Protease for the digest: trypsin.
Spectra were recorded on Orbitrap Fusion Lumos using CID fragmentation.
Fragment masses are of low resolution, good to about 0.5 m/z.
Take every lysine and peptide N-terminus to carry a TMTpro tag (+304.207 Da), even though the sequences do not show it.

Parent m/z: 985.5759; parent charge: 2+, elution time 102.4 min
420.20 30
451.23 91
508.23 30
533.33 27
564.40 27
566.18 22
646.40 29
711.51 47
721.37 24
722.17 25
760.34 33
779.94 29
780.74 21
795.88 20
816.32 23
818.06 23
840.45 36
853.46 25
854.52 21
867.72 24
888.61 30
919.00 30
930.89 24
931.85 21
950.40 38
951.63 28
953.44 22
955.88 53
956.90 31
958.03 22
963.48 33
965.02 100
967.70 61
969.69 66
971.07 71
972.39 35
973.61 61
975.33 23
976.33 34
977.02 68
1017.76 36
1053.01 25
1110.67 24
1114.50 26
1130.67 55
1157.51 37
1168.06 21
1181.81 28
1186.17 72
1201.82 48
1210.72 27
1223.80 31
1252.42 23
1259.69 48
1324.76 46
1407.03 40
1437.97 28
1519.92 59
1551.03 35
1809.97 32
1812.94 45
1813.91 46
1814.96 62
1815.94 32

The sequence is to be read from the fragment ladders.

Neutral mass 1969.137 Da (precursor m/z 985.5759, 2+).

Starting from water plus a proton (19.018), the y series reads from the C-terminus:
y1 451.23: +432.21 = K(+304.21)
y2 564.40: +113.17 = L/I
y3 711.51: +147.11 = F
y4 840.45: +128.94 = E
y5 953.44: +112.99 = L/I
y7 1210.72: +257.28 = a mass that would fit A + W, or E + Q, or R + T
y8 1324.76: +114.04 = N
y9 1437.97: +113.21 = L/I
y10 1551.03: +113.06 = L/I
Remaining mass between the last y ion and MH+: 419.11 = D with the terminal +304.21

b ladder, starting at 1.007 for a proton, read from the N-terminus:
b1 420.20: +419.19 = D with the terminal +304.21
b2 533.33: +113.13 = L/I
b3 646.40: +113.07 = L/I
b4 760.34: +113.94 = N
b5 888.61: +128.27 = Q
b6 1017.76: +129.15 = E
b7 1130.67: +112.91 = L/I
b8 1259.69: +129.02 = E
b10 1519.92: +260.23 = a mass that would fit E + M, or F + L/I, or L/I + M(+15.99), or P + Y
From the final b ion to the whole peptide (MH+ minus water): 432.21 = K(+304.21)

DLLNQEIEFLK matches; calculated mass 1969.138 Da. Caveat: nothing in these steps tells L from I.

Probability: 0.99
Fragment matches: b(1) (420.20), y(1) (451.23), b(2) (533.33), y(2) (564.40), b(3) (646.40), y(3) (711.51), b(4) (760.34), y(4) (840.45), b(5) (888.61), y(5) (953.44), prec-H2O²⁺ (977.02), b(6) (1017.76), b(7) (1130.67), y(7) (1210.72), b(8) (1259.69), y(8) (1324.76), y(9) (1437.97), b(10) (1519.92), y(10) (1551.03)